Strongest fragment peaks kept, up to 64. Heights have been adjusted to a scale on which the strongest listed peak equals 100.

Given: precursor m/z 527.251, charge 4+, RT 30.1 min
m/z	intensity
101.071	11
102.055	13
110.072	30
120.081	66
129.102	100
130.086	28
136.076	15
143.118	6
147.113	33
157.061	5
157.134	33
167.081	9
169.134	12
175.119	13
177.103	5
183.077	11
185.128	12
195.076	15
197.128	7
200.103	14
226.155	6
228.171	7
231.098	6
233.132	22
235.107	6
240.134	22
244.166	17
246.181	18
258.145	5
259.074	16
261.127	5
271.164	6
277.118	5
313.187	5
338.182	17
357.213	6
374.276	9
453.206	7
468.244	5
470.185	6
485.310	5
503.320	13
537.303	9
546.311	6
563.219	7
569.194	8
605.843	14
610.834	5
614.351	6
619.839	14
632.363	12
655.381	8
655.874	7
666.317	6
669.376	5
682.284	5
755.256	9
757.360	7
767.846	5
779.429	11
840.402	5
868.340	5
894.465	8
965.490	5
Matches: {"LAQM(ox)ISDHNDADFEEKVK": "99%"}
Modifications: oxidation on M4
Theoretical neutral mass: 2104.9735 Da
Explained intensity: 55%
Backbone bonds with an ion: 11 of 17
Protein match: Ubiquitin-associated protein 2-like (UBAP2L, Q14157)
Position in protein: 38-55
Organism: Homo sapiens
Neutral mass: 2104.975 Da
Identified fragments:
101.071: Imm-Q
102.055: Imm-E
110.072: Imm-H
120.081: Imm-F
129.102: y1-H2O
130.086: y1-NH3
147.113: y1
157.134: a2
185.128: b2
228.171: y2-H2O
246.181: y2
313.187: b3
357.213: int EKV
374.276: y3
453.206: int ISDH
485.310: y4-H2O
503.320: y4
614.351: y5-H2O
632.363: y5
666.317: y11²⁺
757.360: b7-H2O
779.429: y6
894.465: y7
965.490: y8

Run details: The sample was prepared from Homo sapiens. Conditions of this sample: material: primary fibroblasts; treatment: untreated control; extract: nuclear protein fraction; method: LC-MS/MS Q Exactive, data-dependent, label-free. Cleavage enzyme: trypsin. The data were collected using HCD fragmentation.